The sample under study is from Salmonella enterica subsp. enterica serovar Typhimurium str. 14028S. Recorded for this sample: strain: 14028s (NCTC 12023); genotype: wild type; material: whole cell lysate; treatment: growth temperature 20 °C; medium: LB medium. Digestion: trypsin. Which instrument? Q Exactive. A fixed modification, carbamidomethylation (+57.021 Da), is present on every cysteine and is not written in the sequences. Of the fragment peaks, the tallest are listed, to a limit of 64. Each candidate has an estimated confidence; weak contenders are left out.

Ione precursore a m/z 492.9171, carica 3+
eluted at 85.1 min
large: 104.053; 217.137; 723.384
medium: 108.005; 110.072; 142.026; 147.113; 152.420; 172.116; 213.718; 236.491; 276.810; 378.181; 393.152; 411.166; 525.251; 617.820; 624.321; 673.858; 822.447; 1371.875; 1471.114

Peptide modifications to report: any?
No, none.

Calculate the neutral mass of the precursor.
The value is 1475.729 Da, the product of (m/z − 1.00728) and 3.

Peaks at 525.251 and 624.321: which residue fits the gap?
The match is valine (V): gap 99.070, residue mass 99.068.

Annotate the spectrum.
147.11 (y1+ +K), 378.18 (y3+ +CA), 525.25 (y4+ +F), 624.32 (y5+ +V), 723.38 (y6+ +V), 822.45 (y7+ +V), 217.14 (a2+), 411.17 (internal-DASH), 104.05 (Imm-M), 110.07 (Imm-H)

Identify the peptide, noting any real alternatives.
MLDASHVVVFCAK
Est. probability: 99%

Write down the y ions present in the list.
y1, y3, y4, y5, y6 and y7.

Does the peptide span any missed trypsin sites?
No site was missed.